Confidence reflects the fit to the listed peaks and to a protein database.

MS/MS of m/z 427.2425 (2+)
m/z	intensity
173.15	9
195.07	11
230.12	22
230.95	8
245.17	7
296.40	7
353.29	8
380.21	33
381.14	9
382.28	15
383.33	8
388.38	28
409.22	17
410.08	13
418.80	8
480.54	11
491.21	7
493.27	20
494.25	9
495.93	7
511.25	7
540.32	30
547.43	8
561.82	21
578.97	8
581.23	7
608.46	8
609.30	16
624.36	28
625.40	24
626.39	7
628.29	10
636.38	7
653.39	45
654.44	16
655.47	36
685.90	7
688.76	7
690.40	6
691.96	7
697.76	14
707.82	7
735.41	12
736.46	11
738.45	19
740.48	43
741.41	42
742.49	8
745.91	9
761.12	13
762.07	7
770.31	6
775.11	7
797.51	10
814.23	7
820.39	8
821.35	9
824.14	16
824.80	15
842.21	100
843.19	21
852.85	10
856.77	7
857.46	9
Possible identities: {"TQLEHIL": "low, 50%"}
Observed mass: 852.470 Da
Fragment matches: 624.36 = y5, 230.12 = b2, 493.27 = y4-H2O, 609.30 = b5, 382.28 = y3, 735.41 = y6-NH3, 245.17 = y2, 511.25 = y4

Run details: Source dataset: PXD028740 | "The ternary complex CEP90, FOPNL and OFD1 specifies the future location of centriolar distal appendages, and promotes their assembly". Source organism: Homo sapiens. Recorded for this sample: strain: HEK293 Flp-In T-REx; material: centrosome-nucleus complexes; extract: streptavidin pull-down (BioID). Proteolytic enzyme: trypsin. Acquisition details: instrument Orbitrap Fusion, fragmentation CID. Fragment masses are of low resolution, good to about 0.5 m/z.